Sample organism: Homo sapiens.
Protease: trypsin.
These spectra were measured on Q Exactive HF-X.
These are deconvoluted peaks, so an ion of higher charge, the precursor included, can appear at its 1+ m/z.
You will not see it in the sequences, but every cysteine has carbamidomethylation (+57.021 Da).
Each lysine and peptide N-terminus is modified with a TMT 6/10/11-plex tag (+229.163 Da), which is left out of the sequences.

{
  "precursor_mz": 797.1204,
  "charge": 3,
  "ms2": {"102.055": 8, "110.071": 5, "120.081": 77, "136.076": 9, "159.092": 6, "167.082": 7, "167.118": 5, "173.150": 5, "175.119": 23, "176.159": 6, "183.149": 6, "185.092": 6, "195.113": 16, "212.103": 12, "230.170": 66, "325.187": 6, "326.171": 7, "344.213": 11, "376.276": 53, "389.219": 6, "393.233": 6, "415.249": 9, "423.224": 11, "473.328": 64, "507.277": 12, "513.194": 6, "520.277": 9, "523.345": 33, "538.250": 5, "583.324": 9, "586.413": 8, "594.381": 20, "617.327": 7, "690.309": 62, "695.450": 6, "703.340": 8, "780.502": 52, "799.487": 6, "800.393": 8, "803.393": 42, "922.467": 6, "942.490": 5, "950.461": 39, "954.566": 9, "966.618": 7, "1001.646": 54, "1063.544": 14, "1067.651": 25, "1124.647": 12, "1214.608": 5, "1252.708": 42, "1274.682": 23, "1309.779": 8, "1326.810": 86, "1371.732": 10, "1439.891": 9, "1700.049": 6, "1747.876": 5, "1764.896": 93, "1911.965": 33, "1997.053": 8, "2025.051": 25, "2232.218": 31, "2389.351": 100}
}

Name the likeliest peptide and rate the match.
NACDLFIPLDKLGLWR
Reliability: 0.99
Not ruled out: nothing close

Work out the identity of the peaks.
imm F = 120.081 | imm W = 159.092 | y1 = 175.119 | tag ion = 230.170 | internal PLD = 326.171 | b1 = 344.213 | b2 = 415.249 | b4 = 690.309 | b5 = 803.393 | a6 = 922.467 | b6 = 950.461 | y6 = 1001.646 | b7 = 1063.544 | y9-NH3 = 1309.779 | y9 = 1326.810 | y10 = 1439.891 | y12 = 1700.049 | p = 2389.351

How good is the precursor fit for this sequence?
Theory gives m/z 797.1204; the error is then 0.0 ppm.

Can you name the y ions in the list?
y1, y6, y9, y10 and y12.

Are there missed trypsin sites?
After K11; 1 in total.

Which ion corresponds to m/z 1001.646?
For m/z 1001.646, the assignment is y6: the last 6 residues (KLGLWR), charge 1+.